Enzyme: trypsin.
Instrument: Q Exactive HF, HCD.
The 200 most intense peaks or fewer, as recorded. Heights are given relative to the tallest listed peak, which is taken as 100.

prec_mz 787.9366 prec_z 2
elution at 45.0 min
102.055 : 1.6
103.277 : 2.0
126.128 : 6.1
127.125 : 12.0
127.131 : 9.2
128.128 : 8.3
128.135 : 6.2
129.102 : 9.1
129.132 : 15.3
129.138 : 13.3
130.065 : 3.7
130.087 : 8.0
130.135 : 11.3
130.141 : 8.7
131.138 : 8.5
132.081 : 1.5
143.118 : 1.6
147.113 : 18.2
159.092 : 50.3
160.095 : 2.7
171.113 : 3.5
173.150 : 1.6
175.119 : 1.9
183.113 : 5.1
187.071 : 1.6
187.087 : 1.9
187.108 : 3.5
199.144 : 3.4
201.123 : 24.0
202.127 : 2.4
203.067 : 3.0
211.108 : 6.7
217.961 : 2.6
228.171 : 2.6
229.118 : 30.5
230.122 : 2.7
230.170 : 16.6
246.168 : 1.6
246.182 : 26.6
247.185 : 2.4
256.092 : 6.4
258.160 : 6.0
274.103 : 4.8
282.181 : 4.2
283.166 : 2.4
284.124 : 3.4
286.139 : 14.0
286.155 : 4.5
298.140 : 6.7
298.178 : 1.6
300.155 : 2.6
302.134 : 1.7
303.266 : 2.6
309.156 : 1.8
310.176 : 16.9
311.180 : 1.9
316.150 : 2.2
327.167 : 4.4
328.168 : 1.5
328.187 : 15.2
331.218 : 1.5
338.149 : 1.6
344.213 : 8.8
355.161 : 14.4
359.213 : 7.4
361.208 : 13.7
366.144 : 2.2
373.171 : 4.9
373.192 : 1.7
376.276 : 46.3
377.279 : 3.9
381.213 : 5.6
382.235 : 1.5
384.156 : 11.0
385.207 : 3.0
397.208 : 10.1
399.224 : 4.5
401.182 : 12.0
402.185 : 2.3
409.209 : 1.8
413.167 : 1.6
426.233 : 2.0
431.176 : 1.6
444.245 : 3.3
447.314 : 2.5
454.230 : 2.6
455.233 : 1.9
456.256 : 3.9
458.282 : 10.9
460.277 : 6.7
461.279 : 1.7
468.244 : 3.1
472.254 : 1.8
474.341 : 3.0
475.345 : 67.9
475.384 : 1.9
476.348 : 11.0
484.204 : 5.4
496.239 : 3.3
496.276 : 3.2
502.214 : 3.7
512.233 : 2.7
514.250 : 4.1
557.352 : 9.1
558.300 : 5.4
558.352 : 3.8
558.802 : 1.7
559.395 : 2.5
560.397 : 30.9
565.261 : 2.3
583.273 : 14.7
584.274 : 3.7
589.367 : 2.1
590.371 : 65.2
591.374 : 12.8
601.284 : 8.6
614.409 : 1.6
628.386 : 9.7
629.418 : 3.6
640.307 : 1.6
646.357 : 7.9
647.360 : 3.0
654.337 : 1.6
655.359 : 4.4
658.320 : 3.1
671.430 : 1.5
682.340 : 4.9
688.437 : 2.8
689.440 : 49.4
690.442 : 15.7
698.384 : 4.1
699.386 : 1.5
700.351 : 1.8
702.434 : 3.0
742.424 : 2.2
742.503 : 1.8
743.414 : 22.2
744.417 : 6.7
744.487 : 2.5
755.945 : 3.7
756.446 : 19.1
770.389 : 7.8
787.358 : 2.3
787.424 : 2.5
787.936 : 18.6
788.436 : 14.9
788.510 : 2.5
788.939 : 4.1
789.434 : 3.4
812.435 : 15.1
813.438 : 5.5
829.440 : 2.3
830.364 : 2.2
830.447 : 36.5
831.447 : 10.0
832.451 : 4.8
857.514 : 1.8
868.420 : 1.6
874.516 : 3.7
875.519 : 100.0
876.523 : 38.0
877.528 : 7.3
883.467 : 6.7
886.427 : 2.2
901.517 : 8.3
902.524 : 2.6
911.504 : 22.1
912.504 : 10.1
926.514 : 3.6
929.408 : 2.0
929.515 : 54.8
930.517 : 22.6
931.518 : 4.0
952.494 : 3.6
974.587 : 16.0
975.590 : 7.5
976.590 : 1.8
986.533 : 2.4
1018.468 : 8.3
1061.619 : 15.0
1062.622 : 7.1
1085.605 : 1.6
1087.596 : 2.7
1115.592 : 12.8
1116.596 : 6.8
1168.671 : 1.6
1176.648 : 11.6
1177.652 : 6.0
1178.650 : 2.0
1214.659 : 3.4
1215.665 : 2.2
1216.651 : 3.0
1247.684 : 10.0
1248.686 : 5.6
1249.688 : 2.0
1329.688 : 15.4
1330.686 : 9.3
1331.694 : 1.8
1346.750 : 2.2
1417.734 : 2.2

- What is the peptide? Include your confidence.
  EVVADSVWVDVK[TMT6plex] (99%)

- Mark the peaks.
  y5	875.52
y2	475.35
y3	590.37
immonium W	159.09
y4	689.44
y1	376.28
y5+i	876.52
b2	229.12
a2	201.12
precursor²⁺	787.94
b3-H2O	310.18
intact tag	230.17
y6	974.59
y4+i	690.44
reporter	129.13
b3	328.19
y7	1061.62
precursor²⁺+i	788.44
b6-H2O	583.27
int. VAD	286.14
reporter	129.14
y3+i	591.37
reporter	127.13
int. WVD	401.18
y8	1176.65
reporter	130.14
y2+i	476.35
y9	1247.68
reporter	127.13
reporter	130.14
b6	601.28
reporter	131.14
reporter	128.13
y6+i	975.59
y5+2i	877.53
y7+i	1062.62
b2-H2O	211.11
int. ADS-H2O	256.09
reporter	128.14
reporter	126.13
int. VW-CO	258.16
y8+i	1177.65
b4-H2O	381.21
y9+i	1248.69
b7-H2O	682.34
int. VADS	373.17
int. ADS	274.10
int. VW	286.16
b4	399.22
b5	514.25
precursor²⁺+2i	788.94
y1+i	377.28
b6-H2O+i	584.27
int. VA	171.11
int. SV	187.11
precursor²⁺+3i	789.43
int. DSV-H2O	284.12
int. VV	199.14
b5-H2O	496.24
int. DS	203.07
int. VVAD	385.21
immonium W+i	160.10
b2+i	230.12
a2+i	202.13
int. WVD+i	402.19
b8	886.43
y10	1346.75
y8+2i	1178.65
y9+2i	1249.69
b3-H2O+i	311.18
y6+2i	976.59
y5-H2O	857.51
b7	700.35
int. SVWV	472.25
int. DSV	302.13
b8-H2O	868.42
int. AD	187.07
a1	102.06
int. VA-CO	143.12
y4-H2O	671.43

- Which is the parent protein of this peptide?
  Complement C3 (C3, P01027), residues 545 to 556 (not unique: other genes encoding it, 1).

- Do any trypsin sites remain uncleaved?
  No.